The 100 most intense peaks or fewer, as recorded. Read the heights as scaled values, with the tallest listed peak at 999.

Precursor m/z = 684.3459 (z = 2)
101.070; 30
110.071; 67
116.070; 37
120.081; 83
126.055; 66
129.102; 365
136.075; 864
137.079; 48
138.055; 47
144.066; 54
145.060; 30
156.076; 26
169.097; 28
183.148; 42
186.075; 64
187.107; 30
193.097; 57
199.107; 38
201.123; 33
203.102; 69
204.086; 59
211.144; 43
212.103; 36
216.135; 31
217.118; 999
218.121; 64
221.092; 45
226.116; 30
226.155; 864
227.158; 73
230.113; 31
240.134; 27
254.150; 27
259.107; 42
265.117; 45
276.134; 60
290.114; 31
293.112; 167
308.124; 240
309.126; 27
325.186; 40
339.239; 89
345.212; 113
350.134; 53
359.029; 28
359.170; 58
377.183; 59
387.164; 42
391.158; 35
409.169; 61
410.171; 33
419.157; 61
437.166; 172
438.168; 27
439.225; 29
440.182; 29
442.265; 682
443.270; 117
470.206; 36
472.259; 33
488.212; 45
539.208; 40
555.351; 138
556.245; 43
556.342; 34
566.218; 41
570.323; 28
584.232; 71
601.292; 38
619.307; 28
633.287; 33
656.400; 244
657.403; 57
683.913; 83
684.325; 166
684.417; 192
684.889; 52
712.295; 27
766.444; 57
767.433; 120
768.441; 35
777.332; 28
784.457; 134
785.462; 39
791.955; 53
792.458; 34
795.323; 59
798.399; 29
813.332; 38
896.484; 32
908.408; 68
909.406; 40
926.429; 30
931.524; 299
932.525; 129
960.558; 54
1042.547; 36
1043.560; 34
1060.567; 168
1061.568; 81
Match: SGYEFQTLPKPT (0.99)
Modified residues: none
Chemical formula: C63H94N14O20
Precursor mass error: +0.3 ppm
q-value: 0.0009
Organism: Diaphorina citri
Measured neutral mass: 1366.677 Da
Stretches of unproven order: S1-G2, P11-T12
Assignments:
217.12  y2+
136.08  imm(Y)
226.16  PK internal
442.27  y4+
931.52  y8+
656.40  y6+
308.12  b3+
437.17  b4+
1060.57  y9+
293.11  YE internal
555.35  y5+
784.46  y7+
932.53  y8+ isotope
767.43  y7-NH3+
443.27  y4+ isotope
345.21  y3+
339.24  LPK internal
120.08  imm(F)
1061.57  y9+ isotope
227.16  PK internal isotope
584.23  b5+
908.41  b8-H2O+
218.12  y2+ isotope
419.16  b4-H2O+
409.17  a4+
276.13  FQ internal
377.18  FQT internal
795.32  b7-H2O+
359.17  FQT-H2O internal
766.44  y7-H2O+
657.40  y6+ isotope
193.10  GY-CO internal
350.13  GYE internal
137.08  imm(Y) isotope
265.12  YE-CO internal
221.09  GY internal
211.14  LP internal
183.15  LP-CO internal
566.22  b5-H2O+
909.41  b8-H2O+ isotope
785.46  y7+ isotope
199.11  y2-H2O+
813.33  b7+
1042.55  y9-H2O+
212.10  QT-H2O internal
768.44  y7-NH3+ isotope
410.17  a4+ isotope
290.11  b3-H2O+
230.11  QT internal
101.07  imm(Q)
926.43  b8+
145.06  b2+
440.18  YEF internal
309.13  b3+ isotope
438.17  b4+ isotope
712.30  b6+

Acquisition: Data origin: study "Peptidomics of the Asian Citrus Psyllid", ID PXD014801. Sample source (organism): Diaphorina citri. The spectra come from peptides that were not subjected to protease digestion. The instrument was Orbitrap Fusion Lumos.